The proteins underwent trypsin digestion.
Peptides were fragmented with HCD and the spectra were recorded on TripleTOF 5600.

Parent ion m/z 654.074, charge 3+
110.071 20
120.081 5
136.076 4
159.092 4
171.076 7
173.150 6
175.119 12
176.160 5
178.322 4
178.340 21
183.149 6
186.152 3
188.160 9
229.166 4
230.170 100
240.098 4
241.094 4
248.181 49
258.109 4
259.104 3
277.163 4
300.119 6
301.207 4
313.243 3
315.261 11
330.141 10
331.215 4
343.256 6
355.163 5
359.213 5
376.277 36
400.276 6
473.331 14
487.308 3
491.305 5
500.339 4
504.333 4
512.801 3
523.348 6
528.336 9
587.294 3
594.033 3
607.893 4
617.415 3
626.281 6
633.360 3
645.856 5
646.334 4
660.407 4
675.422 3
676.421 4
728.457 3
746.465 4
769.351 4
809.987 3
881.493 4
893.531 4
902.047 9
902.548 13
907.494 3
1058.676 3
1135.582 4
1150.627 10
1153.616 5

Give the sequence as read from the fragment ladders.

Precursor m/z 654.074, charge 3+, neutral mass 1959.200 Da.

y series, reading in from the C-terminus, initial value water plus a proton (19.018):
y1 376.277: +357.259 = K(+229.16)
y2 504.333: +128.056 = Q
y3 617.415: +113.082 = L/I
y4 746.465: +129.050 = E
Last y ion to MH+: 1213.74 = an open gap

The b series is read from the N-terminus and starts from a proton (1.007):
b1 343.256: +342.249 = L/I with the terminal +229.16
b2 400.276: +57.020 = G
b3 528.336: +128.060 = Q
b5 728.457: +200.121 = a mass that would fit L/I + S, or T + V

From b 728.457, y 746.465 and the neutral mass: 486.29 = a mass that would fit E + K(+229.16)

Result: [TMT6plex]-LGQ<gap 200.121><gap 486.29>ELQK[TMT6plex], incomplete where a mass is shown. Mass does not tell L from I, so L stands for either.

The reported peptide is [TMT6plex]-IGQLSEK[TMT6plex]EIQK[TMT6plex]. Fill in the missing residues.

The gap of 200.121 is LS, calculated 200.116.
The gap of 486.29 is EK[TMT6plex], calculated 486.300.
Total: 1959.197 Da calculated, 1959.200 Da from the precursor.

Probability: 99%
Fragment annotation:
376.277 → y1+
504.333 → y2+
617.415 → y3+
746.465 → y4+
660.407 → y7++
343.256 → b1+
400.276 → b2+
528.336 → b3+
728.457 → b5+
487.308 → y2-NH3+
315.261 → a1+
500.339 → a3+
230.170 → intact tag